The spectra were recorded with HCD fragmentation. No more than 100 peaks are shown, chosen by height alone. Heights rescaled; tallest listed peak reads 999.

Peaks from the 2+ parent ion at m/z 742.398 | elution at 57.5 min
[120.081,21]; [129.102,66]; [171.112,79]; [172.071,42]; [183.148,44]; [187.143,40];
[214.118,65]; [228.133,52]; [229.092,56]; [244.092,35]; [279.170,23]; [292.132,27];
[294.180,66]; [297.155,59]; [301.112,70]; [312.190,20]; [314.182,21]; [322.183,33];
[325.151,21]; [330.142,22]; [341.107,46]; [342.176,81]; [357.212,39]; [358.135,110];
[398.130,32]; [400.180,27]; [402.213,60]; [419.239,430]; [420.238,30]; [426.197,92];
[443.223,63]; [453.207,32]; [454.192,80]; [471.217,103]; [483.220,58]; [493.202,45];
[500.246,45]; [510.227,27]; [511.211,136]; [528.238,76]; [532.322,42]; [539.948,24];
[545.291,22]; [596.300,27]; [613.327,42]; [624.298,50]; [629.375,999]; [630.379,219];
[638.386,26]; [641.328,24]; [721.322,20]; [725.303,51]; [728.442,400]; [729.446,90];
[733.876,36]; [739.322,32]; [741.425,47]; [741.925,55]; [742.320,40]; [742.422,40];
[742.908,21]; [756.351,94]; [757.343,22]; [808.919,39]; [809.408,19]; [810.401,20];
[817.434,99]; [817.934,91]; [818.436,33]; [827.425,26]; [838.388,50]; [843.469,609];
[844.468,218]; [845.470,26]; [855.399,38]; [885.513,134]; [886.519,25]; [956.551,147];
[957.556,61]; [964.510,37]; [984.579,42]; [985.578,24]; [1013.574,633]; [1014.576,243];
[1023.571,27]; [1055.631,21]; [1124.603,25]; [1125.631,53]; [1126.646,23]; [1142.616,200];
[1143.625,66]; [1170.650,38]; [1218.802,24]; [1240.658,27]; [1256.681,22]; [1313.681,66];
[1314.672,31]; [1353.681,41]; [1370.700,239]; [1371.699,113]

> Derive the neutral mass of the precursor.
(m/z − 1.00728) × 2 = 1482.781 Da.

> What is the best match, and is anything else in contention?
IGGNEGIDVPIPRF
Confidence in the match: high, 99%

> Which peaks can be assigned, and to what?
120.081 -> immonium F | 171.112 -> b2 | 172.071 -> int GN | 228.133 -> b3 | 229.092 -> int GGN | 244.092 -> int NE | 301.112 -> int GNE | 314.182 -> a4 | 322.183 -> y2 | 325.151 -> b4-17 | 342.176 -> b4 | 358.135 -> int GGNE | 402.213 -> y3-17 | 419.239 -> y3 | 420.238 -> y3 13C | 443.223 -> a5 | 453.207 -> b5-18 | 454.192 -> b5-17 | 471.217 -> b5 | 500.246 -> a6 | 510.227 -> b6-18 | 511.211 -> b6-17 | 528.238 -> b6 | 532.322 -> y4 | 613.327 -> a7 | 624.298 -> b7-17 | 629.375 -> y5 | 630.379 -> y5 13C | 641.328 -> b7 | 728.442 -> y6 | 729.446 -> y6 13C | 733.876 -> precursor-17^2 | 739.322 -> b8-17 | 756.351 -> b8 | 838.388 -> b9-17 | 843.469 -> y7 | 844.468 -> y7 13C | 845.470 -> y7 13C2 | 956.551 -> y8 | 957.556 -> y8 13C | 1013.574 -> y9 | 1014.576 -> y9 13C | 1124.603 -> y10-18 | 1142.616 -> y10 | 1143.625 -> y10 13C | 1313.681 -> y12 | 1353.681 -> y13-17 | 1370.700 -> y13 | 1371.699 -> y13 13C

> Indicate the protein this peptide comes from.
Far upstream element-binding protein 1 (FUBP1, Q96AE4), residues 272 to 285.

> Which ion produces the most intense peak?
That peak, m/z 629.375, is y5: the last 5 residues (PIPRF), charge 1+.

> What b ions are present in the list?
b2, b3, b4, b5, b6, b7 and b8.